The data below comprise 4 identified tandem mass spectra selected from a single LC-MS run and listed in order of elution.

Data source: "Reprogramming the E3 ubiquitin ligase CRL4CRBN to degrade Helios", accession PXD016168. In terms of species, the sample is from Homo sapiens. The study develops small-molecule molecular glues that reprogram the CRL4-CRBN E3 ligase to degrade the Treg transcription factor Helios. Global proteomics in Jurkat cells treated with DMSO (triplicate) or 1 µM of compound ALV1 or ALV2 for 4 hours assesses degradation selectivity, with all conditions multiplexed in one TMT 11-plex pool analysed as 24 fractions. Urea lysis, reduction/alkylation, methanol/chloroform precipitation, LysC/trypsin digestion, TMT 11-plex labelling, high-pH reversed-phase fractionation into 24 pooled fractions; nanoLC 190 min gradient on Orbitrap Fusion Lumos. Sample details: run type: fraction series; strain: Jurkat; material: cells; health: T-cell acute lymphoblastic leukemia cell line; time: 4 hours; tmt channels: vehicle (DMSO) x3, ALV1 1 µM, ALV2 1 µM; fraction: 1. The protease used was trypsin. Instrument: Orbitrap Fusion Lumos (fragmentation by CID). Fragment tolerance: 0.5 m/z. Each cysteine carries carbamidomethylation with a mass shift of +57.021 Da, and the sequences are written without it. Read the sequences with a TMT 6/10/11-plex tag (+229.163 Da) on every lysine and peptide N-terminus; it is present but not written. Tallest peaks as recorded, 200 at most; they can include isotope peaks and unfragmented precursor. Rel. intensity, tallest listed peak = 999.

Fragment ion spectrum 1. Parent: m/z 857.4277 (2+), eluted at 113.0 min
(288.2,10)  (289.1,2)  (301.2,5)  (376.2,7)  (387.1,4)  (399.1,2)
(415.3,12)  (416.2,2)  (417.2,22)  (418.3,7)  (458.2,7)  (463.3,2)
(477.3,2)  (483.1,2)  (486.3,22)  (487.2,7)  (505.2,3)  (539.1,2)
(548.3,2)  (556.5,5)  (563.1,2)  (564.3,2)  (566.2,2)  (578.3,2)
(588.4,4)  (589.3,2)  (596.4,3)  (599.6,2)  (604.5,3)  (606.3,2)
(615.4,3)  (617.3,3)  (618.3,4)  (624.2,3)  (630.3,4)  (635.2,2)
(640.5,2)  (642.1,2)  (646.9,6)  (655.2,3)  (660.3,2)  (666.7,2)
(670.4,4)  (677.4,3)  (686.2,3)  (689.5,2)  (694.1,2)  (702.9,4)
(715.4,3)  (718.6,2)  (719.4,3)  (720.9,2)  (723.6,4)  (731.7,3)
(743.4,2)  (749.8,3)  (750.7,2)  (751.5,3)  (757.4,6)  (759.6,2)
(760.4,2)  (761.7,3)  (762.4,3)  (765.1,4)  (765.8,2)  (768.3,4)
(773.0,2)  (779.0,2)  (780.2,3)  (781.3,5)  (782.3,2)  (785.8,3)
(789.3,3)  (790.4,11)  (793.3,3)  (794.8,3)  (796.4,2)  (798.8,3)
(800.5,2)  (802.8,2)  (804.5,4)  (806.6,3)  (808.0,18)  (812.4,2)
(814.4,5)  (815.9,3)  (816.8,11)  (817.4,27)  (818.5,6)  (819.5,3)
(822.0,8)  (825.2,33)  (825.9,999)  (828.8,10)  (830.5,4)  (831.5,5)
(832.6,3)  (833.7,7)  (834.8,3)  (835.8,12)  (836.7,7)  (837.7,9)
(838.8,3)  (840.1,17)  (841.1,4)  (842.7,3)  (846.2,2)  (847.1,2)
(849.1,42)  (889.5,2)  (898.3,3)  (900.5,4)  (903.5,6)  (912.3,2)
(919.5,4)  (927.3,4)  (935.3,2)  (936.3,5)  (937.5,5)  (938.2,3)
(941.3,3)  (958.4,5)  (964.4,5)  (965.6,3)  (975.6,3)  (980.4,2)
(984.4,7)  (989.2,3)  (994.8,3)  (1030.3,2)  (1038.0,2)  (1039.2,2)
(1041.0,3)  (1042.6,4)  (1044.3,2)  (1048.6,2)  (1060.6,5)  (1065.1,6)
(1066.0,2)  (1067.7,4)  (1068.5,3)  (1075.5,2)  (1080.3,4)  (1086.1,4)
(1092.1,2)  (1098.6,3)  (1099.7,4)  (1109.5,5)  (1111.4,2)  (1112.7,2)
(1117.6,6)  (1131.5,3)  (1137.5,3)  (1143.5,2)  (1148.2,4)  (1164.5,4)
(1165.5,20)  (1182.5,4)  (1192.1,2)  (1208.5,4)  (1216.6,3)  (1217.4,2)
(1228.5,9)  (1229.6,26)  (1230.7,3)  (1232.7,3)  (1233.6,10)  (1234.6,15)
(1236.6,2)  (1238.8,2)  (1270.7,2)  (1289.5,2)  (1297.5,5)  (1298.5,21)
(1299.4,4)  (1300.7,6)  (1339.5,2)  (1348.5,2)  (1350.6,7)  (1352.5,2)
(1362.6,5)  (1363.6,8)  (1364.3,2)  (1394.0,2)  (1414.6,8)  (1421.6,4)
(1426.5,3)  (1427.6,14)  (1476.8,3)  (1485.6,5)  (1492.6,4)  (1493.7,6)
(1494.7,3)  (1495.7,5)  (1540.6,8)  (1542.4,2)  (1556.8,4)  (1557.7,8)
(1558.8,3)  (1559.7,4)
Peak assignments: 417.2 [y3], 486.3 [b3], 817.4 [b6], 1165.5 [b9-NH3], 418.3 [y3 isotope], 487.2 [b3 isotope], 818.5 [b6 isotope]
Sequence: ANAPSFFM(+15.99)ADELR [probable]

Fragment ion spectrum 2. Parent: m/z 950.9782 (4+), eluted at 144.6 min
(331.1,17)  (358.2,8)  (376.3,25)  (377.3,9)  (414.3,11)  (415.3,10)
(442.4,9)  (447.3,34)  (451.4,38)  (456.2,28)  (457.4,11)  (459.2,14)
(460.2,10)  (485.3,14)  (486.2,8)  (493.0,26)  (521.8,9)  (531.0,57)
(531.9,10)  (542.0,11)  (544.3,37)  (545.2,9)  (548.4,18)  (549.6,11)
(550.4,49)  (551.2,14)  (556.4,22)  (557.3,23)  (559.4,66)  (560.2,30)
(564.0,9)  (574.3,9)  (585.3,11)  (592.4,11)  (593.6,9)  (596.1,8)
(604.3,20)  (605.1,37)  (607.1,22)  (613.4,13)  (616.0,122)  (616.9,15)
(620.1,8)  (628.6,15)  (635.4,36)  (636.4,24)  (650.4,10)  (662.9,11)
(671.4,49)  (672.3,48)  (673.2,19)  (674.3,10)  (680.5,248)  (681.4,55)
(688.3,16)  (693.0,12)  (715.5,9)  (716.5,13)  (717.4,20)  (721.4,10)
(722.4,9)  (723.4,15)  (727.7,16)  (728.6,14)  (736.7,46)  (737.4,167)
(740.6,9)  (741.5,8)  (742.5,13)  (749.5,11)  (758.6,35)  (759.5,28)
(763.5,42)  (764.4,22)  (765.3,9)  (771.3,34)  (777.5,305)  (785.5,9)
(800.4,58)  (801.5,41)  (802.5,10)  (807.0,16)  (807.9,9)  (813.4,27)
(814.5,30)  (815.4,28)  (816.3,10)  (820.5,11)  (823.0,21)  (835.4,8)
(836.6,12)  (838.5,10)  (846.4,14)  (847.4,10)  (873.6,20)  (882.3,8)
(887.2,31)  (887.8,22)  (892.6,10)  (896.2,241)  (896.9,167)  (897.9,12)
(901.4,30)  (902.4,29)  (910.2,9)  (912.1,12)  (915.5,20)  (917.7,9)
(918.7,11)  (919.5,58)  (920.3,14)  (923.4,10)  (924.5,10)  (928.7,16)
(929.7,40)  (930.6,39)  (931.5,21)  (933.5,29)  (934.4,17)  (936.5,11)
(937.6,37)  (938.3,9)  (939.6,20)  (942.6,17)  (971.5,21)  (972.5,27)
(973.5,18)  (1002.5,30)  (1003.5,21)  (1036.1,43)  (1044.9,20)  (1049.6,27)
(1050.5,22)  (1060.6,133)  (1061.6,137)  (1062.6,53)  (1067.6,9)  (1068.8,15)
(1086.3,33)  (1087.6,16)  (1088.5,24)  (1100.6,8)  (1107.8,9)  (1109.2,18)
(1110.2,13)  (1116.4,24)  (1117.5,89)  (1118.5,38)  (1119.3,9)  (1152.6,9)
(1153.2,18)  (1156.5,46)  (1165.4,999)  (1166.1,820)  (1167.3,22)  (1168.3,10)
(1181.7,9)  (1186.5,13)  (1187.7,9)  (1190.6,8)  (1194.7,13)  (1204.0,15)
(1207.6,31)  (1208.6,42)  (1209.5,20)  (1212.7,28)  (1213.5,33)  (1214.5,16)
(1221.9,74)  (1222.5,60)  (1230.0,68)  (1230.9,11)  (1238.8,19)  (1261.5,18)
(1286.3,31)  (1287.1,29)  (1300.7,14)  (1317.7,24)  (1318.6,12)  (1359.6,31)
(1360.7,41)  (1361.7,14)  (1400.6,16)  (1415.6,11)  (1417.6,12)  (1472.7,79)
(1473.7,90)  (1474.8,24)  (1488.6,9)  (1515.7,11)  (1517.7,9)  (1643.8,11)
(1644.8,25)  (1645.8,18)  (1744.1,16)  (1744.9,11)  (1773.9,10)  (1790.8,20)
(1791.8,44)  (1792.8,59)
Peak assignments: 456.2 [y4], 557.3 [y5], 717.4 [y6], 1116.4 [y20++], 1165.4 [y21++], 777.5 [y21+++], 1286.3 [y23++], 544.3 [b3], 800.4 [b5], 901.4 [b6], 1002.5 [b7], 1117.5 [b8], 616.0 [b9++], 1359.6 [b10], 680.5 [b10++], 1472.7 [b11], 457.4 [y4 isotope], 545.2 [b3 isotope], 1003.5 [b7 isotope], 1118.5 [b8 isotope], 1473.7 [b11 isotope]
Sequence: TNVQQTTDLEIPPPGTPHSELLEEVECTPSPR [probable]

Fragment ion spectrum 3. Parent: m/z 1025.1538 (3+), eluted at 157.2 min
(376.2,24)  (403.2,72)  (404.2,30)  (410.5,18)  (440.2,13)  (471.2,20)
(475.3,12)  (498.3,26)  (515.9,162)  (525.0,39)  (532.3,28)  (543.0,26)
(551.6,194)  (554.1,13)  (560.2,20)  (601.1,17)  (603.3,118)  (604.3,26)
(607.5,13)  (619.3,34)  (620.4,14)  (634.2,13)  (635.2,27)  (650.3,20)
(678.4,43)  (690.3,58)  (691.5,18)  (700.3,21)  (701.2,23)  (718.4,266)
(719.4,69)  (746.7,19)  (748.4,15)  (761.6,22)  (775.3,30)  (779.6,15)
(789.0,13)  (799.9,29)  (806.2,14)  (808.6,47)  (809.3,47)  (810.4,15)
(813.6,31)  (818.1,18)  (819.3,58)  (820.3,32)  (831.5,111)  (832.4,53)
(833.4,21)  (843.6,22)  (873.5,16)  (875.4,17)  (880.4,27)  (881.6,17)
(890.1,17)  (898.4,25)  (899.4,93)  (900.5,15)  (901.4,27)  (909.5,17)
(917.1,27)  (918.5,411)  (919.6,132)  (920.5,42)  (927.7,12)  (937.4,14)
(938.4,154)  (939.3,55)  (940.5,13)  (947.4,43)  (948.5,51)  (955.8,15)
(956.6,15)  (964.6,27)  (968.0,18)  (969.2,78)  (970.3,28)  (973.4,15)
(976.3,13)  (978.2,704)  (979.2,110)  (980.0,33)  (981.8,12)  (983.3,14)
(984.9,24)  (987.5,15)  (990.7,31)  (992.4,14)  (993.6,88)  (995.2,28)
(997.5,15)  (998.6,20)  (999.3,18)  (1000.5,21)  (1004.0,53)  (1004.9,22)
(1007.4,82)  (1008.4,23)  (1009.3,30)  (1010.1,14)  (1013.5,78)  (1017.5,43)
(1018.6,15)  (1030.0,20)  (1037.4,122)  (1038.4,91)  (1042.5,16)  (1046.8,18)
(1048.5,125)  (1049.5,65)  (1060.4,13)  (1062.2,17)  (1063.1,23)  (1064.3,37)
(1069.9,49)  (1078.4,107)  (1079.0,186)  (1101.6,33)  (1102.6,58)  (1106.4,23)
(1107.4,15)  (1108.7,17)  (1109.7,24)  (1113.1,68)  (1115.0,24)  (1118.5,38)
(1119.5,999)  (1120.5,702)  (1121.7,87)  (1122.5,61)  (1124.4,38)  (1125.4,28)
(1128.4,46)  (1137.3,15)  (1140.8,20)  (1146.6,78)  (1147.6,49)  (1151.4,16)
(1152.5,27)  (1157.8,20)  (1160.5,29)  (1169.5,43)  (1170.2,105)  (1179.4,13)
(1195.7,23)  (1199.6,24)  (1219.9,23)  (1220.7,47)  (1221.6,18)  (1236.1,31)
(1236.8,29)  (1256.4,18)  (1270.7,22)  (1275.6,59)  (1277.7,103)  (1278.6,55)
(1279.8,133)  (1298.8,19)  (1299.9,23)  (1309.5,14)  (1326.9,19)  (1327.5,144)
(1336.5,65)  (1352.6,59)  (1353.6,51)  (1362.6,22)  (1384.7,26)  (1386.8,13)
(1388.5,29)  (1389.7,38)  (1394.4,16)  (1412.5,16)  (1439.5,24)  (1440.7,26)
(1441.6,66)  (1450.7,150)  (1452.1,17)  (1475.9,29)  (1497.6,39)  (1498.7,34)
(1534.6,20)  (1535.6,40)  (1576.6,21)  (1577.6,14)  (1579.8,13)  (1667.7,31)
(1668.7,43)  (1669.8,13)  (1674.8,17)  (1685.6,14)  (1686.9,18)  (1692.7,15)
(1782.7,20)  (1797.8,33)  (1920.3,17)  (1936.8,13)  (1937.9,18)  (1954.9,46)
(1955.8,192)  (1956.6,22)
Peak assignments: 403.2 [y3], 603.3 [y5], 718.4 [y6], 831.5 [y7], 918.5 [y8], 1017.5 [y9], 1146.6 [y10], 1277.7 [y11], 1440.7 [y12], 799.9 [y14++], 843.6 [y15++], 1954.9 [y18], 978.2 [y18++], 1013.5 [y19++], 532.3 [b4], 619.3 [b5], 690.3 [b6], 819.3 [b7], 947.4 [b8], 1048.5 [b9], 1119.5 [b10], 899.4 [b17++], 1078.4 [b20++], 1236.1 [b23++], 1279.8 [b24++], 498.3 [y4-H2O], 700.3 [y6-H2O], 1000.5 [y9-NH3], 1199.6 [b11-NH3], 376.2 [a2], 604.3 [y5 isotope], 620.4 [b5 isotope], 719.4 [y6 isotope], 820.3 [b7 isotope], 832.4 [y7 isotope], 919.6 [y8 isotope], 1018.6 [y9 isotope], 1049.5 [b9 isotope], 1120.5 [b10 isotope], 1147.6 [y10 isotope], 1278.6 [y11 isotope]
Sequence: SSAGSAEQTAPGDSTGYMEVSLDSLDLR [confident]

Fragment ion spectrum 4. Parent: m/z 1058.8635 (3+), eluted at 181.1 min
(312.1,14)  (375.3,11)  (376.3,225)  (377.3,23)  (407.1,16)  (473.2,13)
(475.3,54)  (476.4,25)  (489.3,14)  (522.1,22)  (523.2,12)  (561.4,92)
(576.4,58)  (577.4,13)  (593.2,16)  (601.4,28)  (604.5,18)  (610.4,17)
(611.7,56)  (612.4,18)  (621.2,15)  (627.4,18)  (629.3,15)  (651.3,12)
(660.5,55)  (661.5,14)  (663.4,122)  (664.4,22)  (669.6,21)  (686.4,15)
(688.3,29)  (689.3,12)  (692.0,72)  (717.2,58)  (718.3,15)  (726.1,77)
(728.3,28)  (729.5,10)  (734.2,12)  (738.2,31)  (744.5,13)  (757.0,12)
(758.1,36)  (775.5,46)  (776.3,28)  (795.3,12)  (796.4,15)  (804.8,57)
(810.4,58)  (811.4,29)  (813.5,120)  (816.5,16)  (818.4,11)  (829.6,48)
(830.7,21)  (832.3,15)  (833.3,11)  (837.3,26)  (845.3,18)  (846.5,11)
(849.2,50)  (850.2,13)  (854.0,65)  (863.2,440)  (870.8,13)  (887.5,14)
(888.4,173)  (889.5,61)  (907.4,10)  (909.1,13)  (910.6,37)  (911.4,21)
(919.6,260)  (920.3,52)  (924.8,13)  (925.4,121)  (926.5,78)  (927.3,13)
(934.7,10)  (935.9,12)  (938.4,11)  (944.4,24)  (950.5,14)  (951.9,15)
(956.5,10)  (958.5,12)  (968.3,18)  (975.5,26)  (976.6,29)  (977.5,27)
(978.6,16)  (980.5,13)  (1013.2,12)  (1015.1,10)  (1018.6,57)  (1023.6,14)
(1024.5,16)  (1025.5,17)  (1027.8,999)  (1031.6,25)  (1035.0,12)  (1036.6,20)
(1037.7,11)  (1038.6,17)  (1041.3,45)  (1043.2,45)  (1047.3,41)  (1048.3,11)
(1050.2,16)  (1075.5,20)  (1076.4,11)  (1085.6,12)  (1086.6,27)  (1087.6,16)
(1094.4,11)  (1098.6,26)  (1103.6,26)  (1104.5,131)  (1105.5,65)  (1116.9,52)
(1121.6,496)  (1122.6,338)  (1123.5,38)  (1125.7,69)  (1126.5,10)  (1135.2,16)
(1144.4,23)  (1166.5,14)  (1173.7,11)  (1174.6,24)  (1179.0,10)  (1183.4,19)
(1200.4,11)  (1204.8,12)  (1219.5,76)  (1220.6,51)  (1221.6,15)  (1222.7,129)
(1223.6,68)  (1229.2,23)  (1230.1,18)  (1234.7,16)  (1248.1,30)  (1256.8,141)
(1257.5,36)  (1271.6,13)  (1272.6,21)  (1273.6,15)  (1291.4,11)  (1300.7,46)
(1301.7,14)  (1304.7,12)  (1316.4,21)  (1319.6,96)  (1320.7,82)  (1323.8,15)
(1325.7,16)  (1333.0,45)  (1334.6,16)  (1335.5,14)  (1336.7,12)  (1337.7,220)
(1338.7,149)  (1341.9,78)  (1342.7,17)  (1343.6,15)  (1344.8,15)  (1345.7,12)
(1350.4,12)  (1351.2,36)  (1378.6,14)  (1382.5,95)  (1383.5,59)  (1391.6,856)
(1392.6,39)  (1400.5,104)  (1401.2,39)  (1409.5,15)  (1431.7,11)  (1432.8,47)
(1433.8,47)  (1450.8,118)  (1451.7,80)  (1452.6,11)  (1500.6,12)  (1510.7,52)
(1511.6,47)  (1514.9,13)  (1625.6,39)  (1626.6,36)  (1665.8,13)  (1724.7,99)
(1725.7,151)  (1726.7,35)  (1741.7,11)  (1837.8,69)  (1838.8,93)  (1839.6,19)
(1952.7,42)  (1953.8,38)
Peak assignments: 376.3 [y1], 475.3 [y2], 576.4 [y3], 663.4 [y4], 810.4 [y5], 925.4 [y6], 1121.6 [y8], 561.4 [y8++], 1222.7 [y9], 1337.7 [y10], 1450.8 [y11], 688.3 [b4], 888.4 [b6], 975.5 [b7], 1104.5 [b8], 1219.5 [b9], 1382.5 [b10], 1510.7 [b11], 1625.6 [b12], 813.5 [b12++], 1724.7 [b13], 863.2 [b13++], 1837.8 [b14], 919.6 [b14++], 1027.8 [b16++], 1256.8 [b20++], 1103.6 [y8-H2O], 1319.6 [y10-H2O], 1432.8 [y11-H2O], 1086.6 [b8-H2O], 1391.6 [b23-H2O++], 377.3 [y1 isotope], 577.4 [y3 isotope], 664.4 [y4 isotope], 689.3 [b4 isotope], 811.4 [y5 isotope], 889.5 [b6 isotope], 926.5 [y6 isotope], 1087.6 [b8-H2O isotope], 1105.5 [b8 isotope], 1122.6 [y8 isotope], 1220.6 [b9 isotope], 1223.6 [y9 isotope], 1338.7 [y10 isotope], 1383.5 [b10 isotope], 1451.7 [y11 isotope], 1511.6 [b11 isotope], 1626.6 [b12 isotope], 1838.8 [b14 isotope]
Sequence: QQDSSLSEDYQDVIDTPVDFSTVK [confident]